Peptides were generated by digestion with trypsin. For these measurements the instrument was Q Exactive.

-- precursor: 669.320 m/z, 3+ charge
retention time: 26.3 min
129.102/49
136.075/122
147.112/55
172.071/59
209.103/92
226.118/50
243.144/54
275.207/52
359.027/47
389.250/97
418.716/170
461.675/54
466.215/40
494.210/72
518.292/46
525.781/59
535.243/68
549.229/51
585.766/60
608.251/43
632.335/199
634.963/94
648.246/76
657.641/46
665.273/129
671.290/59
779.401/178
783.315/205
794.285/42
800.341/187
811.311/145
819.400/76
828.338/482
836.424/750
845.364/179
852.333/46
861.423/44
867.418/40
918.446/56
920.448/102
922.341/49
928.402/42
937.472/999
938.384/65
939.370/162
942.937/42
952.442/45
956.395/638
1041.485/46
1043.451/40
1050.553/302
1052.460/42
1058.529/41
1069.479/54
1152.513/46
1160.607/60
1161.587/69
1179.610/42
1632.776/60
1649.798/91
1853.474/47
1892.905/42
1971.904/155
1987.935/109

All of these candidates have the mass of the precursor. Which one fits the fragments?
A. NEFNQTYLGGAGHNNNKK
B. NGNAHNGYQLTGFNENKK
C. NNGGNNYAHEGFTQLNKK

Answer: B
b and y ion matches: 3 for A, 21 for B and 3 for C.

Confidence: 99%
Identified fragments:
129.102 → y1-H2O
136.075 → immonium Y
147.112 → y1
172.071 → b2
209.103 → int. AH
243.144 → int. NK
275.207 → y2
389.250 → y3
418.716 → y7 2+
466.215 → a5
494.210 → b5
518.292 → y4
525.781 → y9 2+
535.243 → b10 2+
585.766 → b11 2+
608.251 → b6
632.335 → y5
648.246 → b7-NH3
665.273 → b7
779.401 → y6
800.341 → a8
811.311 → b8-NH3
819.400 → y7-NH3
828.338 → b8
836.424 → y7
920.448 → y8-NH3
928.402 → a9
937.472 → y8
938.384 → b9-H2O
939.370 → b9-NH3
956.395 → b9
1041.485 → a10
1050.553 → y9
1052.460 → b10-NH3
1069.479 → b10
1152.513 → b11-H2O
1160.607 → y10-H2O
1161.587 → y10-NH3
1632.776 → y14-NH3
1649.798 → y14